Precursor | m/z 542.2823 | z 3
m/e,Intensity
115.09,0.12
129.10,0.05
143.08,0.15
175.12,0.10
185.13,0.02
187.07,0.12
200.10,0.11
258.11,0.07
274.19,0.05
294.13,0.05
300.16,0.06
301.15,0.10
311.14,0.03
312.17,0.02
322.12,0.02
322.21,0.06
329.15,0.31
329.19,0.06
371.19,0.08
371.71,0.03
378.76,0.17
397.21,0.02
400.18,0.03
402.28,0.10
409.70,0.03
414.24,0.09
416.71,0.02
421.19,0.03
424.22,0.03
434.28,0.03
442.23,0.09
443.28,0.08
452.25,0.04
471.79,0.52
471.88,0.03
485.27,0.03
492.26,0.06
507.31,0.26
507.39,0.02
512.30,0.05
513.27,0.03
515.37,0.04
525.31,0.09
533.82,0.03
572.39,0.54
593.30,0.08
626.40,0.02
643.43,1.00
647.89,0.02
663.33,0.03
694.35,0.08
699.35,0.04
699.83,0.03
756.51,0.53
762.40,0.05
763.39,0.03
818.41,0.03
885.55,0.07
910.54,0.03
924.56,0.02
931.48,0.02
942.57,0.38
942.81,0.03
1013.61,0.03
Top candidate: VKDRGMMLTTYPGR, fairly confident, 90%
Mods: none | Calculated mass: 1623.8225 Da | Mass error: +1.6 ppm | Share of listed intensity explained: 9% | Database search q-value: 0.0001 | Protein: Uncharacterized protein (Amuc_0174, B2ULX4) | Location: 238-251 | Observed mass: 1623.825 Da | Stretches of unproven order: D3-M7, P12-G13
Fragment annotation: y1 (175.12), y3-NH3 (312.17), y3 (329.19), b7++ (409.70), y4 (492.26), y5 (593.30), y6 (694.35), y12++ (699.35), y13++ (763.39), b7 (818.41), b8 (931.48)
Apparently also in the isolation window: AAGEIAGLKVR [z=2] - b2 (143.08), b3 (200.10), y2 (274.19), b4 (329.15), y3 (402.28), b5 (442.23), y4 (515.37), y5 (572.39), y6 (643.43), y7 (756.51), y8 (885.55), b10 (910.54), y9 (942.57), y10 (1013.61)

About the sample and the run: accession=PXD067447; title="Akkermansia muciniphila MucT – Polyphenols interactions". Source species: Akkermansia muciniphila ATCC BAA-835. Digestion was done with trypsin. Fragmentation was carried out by HCD, with Orbitrap Exploris 480 as the instrument.